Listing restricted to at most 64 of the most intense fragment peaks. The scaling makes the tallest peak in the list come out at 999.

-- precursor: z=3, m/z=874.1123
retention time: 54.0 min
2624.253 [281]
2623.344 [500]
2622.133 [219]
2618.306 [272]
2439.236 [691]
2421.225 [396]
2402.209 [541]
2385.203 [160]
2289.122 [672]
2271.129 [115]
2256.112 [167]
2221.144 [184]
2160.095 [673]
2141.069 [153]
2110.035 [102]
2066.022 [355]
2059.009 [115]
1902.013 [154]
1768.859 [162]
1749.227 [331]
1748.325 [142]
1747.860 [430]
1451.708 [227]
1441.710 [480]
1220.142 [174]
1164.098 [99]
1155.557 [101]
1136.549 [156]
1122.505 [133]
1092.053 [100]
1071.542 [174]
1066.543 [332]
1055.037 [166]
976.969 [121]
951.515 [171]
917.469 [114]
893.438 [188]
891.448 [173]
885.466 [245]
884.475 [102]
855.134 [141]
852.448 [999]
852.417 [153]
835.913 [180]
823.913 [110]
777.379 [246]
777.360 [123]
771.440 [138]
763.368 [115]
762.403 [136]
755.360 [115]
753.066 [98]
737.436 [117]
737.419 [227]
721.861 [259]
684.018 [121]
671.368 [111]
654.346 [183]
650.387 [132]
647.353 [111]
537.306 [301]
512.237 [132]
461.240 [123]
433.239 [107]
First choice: AFIETNTPKFEYLDVDSINKLY
Confidence in the match: confident
Modifications: none
Formula: C122H182N26O38
Monoisotopic mass: 2619.3108 Da
Precursor error: +1.6 ppm
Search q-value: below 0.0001
Protein: starch synthase (D1631_15570, A0A3M7LAJ4)
Species: Chryseobacterium nematophagum
Neutral mass: 2619.315 Da
Explained peaks: 537.31 [y4], 650.39 [y5], 737.42 [y6], 852.45 [y7], 951.52 [y8], 1066.54 [y9], 2059.01 [y17], 2160.10 [y18], 2289.12 [y19], 2402.21 [y20], 461.24 [b4], 777.38 [b7], 1441.71 [b12], 1768.86 [b15], 2439.24 [b21], 1220.14 [b21++], 1071.54 [y18-H2O++], 2271.13 [y19-H2O], 1136.55 [y19-NH3++], 2385.20 [y20-NH3], 976.97 [b17-H2O++], 2066.02 [b18-H2O], 2421.23 [b21-H2O]

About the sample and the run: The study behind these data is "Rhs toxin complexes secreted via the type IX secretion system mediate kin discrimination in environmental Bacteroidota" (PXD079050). The sample was prepared from Chryseobacterium nematophagum. Proteolytic enzyme: trypsin. The mass spectrometer was timsTOF HT.